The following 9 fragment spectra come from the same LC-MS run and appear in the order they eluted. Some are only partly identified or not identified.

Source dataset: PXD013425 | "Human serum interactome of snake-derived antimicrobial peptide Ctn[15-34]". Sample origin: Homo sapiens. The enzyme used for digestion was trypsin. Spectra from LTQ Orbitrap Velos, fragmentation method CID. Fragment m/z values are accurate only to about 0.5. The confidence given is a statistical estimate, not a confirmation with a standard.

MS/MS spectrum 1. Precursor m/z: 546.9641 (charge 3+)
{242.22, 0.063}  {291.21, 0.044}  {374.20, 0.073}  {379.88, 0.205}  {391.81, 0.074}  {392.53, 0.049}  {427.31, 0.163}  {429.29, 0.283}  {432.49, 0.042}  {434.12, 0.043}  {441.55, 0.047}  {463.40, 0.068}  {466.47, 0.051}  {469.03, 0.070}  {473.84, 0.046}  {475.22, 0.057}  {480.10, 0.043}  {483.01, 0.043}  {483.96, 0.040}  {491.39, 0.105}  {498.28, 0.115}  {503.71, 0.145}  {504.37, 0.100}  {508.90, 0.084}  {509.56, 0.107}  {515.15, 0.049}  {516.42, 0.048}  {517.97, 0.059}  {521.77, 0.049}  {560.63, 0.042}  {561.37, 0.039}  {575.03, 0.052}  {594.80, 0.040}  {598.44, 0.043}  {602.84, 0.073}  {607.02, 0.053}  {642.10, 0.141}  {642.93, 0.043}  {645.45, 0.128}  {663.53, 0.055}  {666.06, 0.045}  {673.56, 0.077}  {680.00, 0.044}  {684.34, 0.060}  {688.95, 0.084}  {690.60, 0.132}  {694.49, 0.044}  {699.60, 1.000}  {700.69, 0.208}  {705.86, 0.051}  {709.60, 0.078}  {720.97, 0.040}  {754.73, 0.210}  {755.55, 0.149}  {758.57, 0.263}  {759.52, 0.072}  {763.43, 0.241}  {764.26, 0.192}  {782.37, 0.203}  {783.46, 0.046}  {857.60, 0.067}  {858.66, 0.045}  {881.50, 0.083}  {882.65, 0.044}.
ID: LQDRGPDVLT[Dehydrated]ATVSGK
ID confidence: likely
Other possibilities: LQDRGPDVLTAT[Dehydrated]VSGK - unlikely
Annotated peaks under the best match: 242.22 (b2), 291.21 (y3), 379.88 (y8++), 429.29 (y9++), 491.39 (y5), 509.56 (y15+++), 575.03 (b11++), 642.10 (y13++), 645.45 (y7), 690.60 (y14-H2O++), 699.60 (y14++), 754.73 (y15-H2O++), 758.57 (y8), 759.52 (y8 isotope), 763.43 (y15++), 782.37 (b7), 783.46 (b7 isotope), 857.60 (y9), 858.66 (y9 isotope), 881.50 (b8), 882.65 (b8 isotope)

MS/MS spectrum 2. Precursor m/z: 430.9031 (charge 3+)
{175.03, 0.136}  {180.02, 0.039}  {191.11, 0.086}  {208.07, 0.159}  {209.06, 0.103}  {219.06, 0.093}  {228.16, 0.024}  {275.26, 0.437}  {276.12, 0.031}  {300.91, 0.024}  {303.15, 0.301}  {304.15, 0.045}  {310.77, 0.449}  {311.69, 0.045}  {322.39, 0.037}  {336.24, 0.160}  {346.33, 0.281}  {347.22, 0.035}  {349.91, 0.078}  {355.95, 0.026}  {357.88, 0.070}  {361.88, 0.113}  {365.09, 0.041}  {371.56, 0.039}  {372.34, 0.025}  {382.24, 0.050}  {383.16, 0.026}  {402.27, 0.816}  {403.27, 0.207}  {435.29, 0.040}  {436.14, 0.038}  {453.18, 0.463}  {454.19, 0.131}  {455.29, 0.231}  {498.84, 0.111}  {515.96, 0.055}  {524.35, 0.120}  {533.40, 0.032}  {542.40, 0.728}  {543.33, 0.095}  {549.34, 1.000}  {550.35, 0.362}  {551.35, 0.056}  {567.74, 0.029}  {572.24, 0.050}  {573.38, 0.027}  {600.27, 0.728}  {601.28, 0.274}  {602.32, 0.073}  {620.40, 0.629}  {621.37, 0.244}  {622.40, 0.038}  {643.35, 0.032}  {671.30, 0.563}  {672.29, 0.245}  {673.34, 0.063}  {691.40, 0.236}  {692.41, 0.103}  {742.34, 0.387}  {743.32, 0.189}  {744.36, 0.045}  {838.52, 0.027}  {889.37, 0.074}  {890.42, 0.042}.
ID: none found

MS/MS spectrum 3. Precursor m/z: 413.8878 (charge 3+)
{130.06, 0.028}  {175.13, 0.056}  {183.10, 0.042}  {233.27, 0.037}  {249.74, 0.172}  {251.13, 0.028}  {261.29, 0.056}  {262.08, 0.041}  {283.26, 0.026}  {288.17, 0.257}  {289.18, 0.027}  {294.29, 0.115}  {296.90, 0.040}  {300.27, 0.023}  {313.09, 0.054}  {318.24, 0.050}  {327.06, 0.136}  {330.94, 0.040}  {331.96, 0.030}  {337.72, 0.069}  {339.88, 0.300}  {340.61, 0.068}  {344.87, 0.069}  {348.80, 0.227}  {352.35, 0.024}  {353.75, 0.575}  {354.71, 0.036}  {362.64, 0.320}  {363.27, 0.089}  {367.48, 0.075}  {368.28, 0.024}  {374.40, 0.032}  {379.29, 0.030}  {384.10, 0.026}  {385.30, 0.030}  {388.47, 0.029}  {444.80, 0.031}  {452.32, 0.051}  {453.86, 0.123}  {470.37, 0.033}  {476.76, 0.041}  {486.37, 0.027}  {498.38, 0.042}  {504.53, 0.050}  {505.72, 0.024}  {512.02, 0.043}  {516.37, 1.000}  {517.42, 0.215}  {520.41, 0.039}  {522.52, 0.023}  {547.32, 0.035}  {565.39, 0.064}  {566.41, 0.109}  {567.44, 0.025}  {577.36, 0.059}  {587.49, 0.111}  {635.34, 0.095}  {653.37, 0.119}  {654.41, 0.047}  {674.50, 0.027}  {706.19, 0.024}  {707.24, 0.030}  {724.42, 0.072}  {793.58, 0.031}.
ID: IHWESAS[Formyl]LLR
ID confidence: probable
Annotated peaks: 175.13 (y1), 251.13 (b2), 288.17 (y2), 294.29 (y5++), 327.06 (b5++), 337.72 (y6++), 353.75 (b6-H2O++), 362.64 (b6++), 476.76 (b8++), 498.38 (y4-H2O), 516.37 (y4), 517.42 (y4 isotope), 566.41 (b4), 567.44 (b4 isotope), 587.49 (y5), 635.34 (b5-H2O), 653.37 (b5), 654.41 (b5 isotope), 674.50 (y6), 724.42 (b6)

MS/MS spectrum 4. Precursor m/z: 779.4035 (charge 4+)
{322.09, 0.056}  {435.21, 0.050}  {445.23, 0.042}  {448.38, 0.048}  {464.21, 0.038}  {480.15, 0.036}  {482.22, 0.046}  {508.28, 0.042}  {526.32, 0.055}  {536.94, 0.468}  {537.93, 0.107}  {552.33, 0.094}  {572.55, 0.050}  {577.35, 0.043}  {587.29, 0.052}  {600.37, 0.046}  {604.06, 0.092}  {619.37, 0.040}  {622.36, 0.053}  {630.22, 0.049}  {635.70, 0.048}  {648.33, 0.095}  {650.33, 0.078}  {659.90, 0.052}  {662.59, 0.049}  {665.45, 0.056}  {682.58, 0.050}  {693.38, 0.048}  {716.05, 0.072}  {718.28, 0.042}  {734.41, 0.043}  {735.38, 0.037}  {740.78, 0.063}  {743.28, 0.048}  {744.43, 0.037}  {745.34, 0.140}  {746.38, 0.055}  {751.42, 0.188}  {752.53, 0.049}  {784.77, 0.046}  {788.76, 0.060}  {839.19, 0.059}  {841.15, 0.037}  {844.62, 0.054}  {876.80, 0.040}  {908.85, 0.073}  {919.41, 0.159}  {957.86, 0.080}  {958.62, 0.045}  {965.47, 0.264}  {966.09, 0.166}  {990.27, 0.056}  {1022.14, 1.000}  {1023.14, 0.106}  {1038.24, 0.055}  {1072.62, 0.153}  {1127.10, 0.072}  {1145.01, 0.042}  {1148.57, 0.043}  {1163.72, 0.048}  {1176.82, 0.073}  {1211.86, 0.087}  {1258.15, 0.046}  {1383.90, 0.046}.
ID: FRVVSMDEN[Deamidated]FHPLNELIPLVYIQDPK
ID confidence: unlikely
Other possibilities: FRVVSMDENFHPLN[Deamidated]ELIPLVYIQDPK - unlikely
Annotated peaks under the best match: 536.94 (y9++), 600.37 (y5), 745.34 (y6-H2O), 957.86 (b24+++), 965.47 (b16++), 1022.14 (b17++), 1072.62 (y9), 1127.10 (b19++), 1176.82 (b20++), 1258.15 (b21++)

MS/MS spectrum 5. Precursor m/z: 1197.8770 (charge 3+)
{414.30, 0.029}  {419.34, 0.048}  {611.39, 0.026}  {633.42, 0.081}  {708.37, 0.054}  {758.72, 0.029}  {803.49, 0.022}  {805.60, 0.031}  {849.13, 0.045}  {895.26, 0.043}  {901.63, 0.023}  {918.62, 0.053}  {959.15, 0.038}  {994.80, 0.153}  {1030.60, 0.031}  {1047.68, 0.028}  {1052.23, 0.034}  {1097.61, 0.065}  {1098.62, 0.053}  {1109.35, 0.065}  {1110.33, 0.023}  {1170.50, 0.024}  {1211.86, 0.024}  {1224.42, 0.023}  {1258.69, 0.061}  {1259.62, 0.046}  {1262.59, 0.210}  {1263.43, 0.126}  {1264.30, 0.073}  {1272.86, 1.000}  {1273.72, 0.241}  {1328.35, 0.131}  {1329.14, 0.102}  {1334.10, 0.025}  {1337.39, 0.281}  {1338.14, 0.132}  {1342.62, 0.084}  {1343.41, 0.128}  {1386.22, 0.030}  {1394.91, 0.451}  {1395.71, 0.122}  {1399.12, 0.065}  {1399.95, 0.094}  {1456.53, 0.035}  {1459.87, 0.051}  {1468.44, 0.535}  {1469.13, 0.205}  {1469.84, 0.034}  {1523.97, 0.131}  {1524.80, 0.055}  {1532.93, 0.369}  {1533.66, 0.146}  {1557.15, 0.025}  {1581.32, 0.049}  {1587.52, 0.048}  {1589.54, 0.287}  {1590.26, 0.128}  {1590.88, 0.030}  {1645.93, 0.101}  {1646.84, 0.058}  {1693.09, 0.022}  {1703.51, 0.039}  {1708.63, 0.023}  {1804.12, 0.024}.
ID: WNILEFDEPTENDAQ[Deamidated]C[Carbamidomethyl]LTRPYYSDVDIMR
ID confidence: unlikely
Other possibilities: WNILEFDEPTEN[Deamidated]DAQC[Carbamidomethyl]LTRPYYSDVDIMR - unlikely
Annotated peaks under the best match: 414.30 (b3), 419.34 (y3), 633.42 (y5), 803.49 (b6), 895.26 (y14++), 918.62 (b7), 994.80 (y16++), 1109.35 (y18++), 1224.42 (y20++), 1258.69 (y10), 1259.62 (y10 isotope), 1272.86 (y21++), 1337.39 (y22++), 1386.22 (y23-H2O++), 1394.91 (y23++), 1468.44 (y24++), 1532.93 (y25++), 1587.52 (b26++), 1589.54 (y26++), 1703.51 (y28++)

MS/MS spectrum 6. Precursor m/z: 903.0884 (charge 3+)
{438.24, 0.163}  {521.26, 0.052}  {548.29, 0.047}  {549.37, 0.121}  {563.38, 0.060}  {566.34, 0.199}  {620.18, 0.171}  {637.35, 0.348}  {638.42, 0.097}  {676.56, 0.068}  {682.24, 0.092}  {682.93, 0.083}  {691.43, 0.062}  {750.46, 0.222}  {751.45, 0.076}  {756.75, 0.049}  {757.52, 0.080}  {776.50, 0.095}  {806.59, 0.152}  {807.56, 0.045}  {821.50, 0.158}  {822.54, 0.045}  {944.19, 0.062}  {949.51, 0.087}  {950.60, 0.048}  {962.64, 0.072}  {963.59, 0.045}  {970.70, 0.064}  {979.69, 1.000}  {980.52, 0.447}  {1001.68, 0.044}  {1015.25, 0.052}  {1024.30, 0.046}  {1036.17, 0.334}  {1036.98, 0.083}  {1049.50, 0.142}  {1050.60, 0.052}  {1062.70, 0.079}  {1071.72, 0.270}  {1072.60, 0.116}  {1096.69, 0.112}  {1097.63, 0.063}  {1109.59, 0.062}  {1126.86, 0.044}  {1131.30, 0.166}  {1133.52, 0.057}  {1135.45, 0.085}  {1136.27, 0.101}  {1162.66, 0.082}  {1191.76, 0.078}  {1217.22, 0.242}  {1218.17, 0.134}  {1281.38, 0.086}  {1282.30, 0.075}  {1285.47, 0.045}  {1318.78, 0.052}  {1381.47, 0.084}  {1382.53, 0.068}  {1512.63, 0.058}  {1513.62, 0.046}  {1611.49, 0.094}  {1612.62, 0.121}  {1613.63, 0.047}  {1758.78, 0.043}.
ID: YYGGGYGS[Formyl]TQATFMVFQALAQYQK
ID confidence: possible
Other possibilities: YYGGGYGST[Formyl]QATFMVFQALAQYQK - unlikely
Annotated peaks under the best match: 438.24 (y3), 548.29 (y4-H2O), 566.34 (y4), 637.35 (y5), 638.42 (y5 isotope), 682.24 (b13-H2O++), 691.43 (b13++), 750.46 (y6), 751.45 (y6 isotope), 756.75 (b14++), 806.59 (b15++), 821.50 (y7), 822.54 (y7 isotope), 944.19 (b17++), 949.51 (y8), 950.60 (y8 isotope), 979.69 (b18++), 1024.30 (y18++), 1036.17 (b19++), 1062.70 (b20-H2O++), 1071.72 (b20++), 1096.69 (y9), 1097.63 (y9 isotope), 1133.52 (b11), 1135.45 (b21++), 1162.66 (y21++), 1217.22 (b22++), 1281.38 (b23++), 1381.47 (b13), 1382.53 (b13 isotope), 1512.63 (b14), 1513.62 (b14 isotope), 1758.78 (b16)

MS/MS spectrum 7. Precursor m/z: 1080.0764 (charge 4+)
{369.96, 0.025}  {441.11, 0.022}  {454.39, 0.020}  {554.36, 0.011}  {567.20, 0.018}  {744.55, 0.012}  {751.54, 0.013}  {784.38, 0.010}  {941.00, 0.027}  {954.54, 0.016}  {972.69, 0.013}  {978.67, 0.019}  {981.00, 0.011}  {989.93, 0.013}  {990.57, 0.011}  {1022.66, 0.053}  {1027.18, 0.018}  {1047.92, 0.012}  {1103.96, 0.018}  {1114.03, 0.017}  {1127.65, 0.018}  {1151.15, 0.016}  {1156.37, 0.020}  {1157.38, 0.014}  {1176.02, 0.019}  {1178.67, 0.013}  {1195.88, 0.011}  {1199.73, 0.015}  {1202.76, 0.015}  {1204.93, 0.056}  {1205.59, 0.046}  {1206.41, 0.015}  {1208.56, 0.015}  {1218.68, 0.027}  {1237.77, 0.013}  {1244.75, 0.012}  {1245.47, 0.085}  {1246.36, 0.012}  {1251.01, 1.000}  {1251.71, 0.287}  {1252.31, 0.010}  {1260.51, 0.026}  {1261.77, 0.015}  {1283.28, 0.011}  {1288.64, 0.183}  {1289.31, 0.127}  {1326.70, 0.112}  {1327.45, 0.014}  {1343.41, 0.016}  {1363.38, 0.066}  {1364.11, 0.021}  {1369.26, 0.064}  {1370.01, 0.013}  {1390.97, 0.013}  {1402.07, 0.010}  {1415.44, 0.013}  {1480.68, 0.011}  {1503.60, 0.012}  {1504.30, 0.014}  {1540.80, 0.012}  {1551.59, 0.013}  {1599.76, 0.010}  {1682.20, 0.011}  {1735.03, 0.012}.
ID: IVQILPWEQNEQVKNFVASHIANILNSEELDIQDLKK as its M+1 isotope
ID confidence: unlikely
Other possibilities: IVQILPWEQNEQVKNFVASHIANILN[Deamidated]SEELDIQDLKK - unlikely; IVQILPWEQNEQVKNFVASHIAN[Deamidated]ILNSEELDIQDLKK - unlikely; IVQILPWEQN[Deamidated]EQVKNFVASHIANILNSEELDIQDLKK - unlikely
Annotated peaks under the best match: 454.39 (b4), 941.00 (y25-H2O+++), 1218.68 (y31+++), 1251.01 (y32+++), 1288.64 (y33+++)

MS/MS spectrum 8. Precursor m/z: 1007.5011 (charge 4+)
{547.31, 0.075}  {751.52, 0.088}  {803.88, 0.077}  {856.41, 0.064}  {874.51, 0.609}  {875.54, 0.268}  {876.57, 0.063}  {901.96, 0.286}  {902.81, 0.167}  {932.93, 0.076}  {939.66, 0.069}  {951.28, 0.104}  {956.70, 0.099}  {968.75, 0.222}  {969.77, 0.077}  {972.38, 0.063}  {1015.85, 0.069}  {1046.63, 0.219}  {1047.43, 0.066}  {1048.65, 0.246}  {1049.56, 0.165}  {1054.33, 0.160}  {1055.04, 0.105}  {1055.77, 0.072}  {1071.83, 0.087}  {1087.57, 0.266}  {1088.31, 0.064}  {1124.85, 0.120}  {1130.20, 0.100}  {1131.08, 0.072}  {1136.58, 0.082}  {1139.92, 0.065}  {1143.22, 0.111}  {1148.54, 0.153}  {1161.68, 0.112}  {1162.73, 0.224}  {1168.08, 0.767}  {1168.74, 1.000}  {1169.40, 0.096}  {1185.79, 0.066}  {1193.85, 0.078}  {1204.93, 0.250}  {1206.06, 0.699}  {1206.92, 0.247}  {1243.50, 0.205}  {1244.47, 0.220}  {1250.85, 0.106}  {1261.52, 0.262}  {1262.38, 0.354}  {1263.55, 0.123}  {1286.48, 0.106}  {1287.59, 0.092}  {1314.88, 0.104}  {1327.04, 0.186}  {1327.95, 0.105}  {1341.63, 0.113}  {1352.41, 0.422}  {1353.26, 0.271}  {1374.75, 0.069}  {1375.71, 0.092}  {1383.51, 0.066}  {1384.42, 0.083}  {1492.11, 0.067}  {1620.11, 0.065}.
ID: GIEILNQVQESLPELSNHASILIMLTDGDPTEGVTDR, carrying a sodium ion in place of a proton (+21.982 Da) at an undetermined site
ID confidence: probable
Annotated peaks: 547.31 (y5), 751.52 (b7-NH3), 856.41 (y8-H2O), 874.51 (y8), 875.54 (y8 isotope), 901.96 (y25+++), 939.66 (y26+++), 968.75 (y27+++), 972.38 (y9-NH3), 1046.63 (y10), 1054.33 (y29+++), 1087.57 (y30+++), 1124.85 (b10), 1130.20 (y31+++), 1148.54 (b21++), 1161.68 (y11), 1168.08 (y32+++), 1204.93 (b22++), 1206.06 (y33+++), 1243.50 (y34+++), 1261.52 (b23++), 1262.38 (y12), 1263.55 (y12 isotope), 1286.48 (y35+++), 1327.04 (b24++), 1352.41 (y25++), 1375.71 (y13), 1383.51 (b25++)

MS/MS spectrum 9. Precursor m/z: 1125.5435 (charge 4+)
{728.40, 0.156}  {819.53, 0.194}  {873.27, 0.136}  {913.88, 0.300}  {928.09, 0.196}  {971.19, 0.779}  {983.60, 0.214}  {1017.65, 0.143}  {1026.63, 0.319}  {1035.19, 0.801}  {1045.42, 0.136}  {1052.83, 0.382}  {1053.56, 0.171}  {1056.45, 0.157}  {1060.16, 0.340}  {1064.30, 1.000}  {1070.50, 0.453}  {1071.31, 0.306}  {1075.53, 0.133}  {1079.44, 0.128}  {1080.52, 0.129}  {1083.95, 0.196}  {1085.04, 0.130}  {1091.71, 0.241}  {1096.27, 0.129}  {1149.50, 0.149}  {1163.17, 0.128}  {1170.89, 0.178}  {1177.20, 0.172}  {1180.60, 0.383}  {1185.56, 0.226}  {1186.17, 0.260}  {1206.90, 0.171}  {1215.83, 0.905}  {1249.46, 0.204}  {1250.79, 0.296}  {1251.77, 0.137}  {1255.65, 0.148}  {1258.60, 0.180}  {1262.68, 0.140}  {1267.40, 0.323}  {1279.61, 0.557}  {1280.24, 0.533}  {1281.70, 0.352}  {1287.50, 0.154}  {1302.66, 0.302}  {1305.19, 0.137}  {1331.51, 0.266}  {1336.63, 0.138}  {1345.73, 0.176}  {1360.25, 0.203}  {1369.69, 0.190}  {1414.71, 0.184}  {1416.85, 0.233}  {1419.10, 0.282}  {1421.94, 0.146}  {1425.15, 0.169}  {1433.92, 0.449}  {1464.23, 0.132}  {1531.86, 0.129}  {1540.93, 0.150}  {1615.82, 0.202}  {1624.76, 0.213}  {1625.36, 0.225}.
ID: N[Deamidated]YRIDTINLFPATLFDAYMVAQNPGEWMLSC[Carbamidomethyl]QNLNHLK
ID confidence: unlikely
Other possibilities: NYRIDTIN[Deamidated]LFPATLFDAYMVAQNPGEWMLSC[Carbamidomethyl]QNLNHLK - unlikely; NYR[Deamidated]IDTINLFPATLFDAYMVAQNPGEWMLSC[Carbamidomethyl]QNLNHLK - unlikely; NYRIDTINLFPATLFDAYMVAQNPGEWMLSC[Carbamidomethyl]QNLNHLK as its M+1 isotope - unlikely
Annotated peaks under the best match: 971.19 (y16++), 1026.63 (y8), 1035.19 (y17++), 1070.50 (y18++), 1180.60 (b20++), 1185.56 (y20++), 1267.40 (y21++), 1280.24 (b22++), 1302.66 (y22++), 1360.25 (y23++), 1433.92 (y24++), 1540.93 (y26++), 1615.82 (b14-H2O or y28-H2O++), 1624.76 (y28++)